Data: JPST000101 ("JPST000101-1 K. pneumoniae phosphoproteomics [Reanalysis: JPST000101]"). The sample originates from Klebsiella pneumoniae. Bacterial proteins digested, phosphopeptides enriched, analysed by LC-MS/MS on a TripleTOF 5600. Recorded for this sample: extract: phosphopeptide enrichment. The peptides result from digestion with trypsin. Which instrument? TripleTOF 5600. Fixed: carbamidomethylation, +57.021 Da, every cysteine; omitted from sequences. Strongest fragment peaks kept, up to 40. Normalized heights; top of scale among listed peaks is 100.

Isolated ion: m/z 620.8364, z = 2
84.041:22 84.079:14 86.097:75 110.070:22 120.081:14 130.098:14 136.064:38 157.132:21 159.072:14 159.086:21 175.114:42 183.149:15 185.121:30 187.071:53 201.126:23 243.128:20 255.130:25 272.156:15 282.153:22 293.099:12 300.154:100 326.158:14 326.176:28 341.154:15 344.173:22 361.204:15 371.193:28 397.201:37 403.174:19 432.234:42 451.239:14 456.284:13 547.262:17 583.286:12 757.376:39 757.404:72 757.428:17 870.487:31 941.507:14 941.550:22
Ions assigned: 361.204 (y2), 432.234 (y3), 547.262 (y4), 757.404 (y6), 870.487 (y7), 941.507 (y8), 187.071 (b2), 300.154 (b3), 371.193 (b4), 344.173 (y2-NH3), 272.156 (a3), 583.286 (internal-PLDAW), 86.097 (Imm-L/I)
Top candidate: DALALPLDAWR (high, 99%)
Modifications: none | Precursor error: -2.4 ppm | Matched intensity: 46% | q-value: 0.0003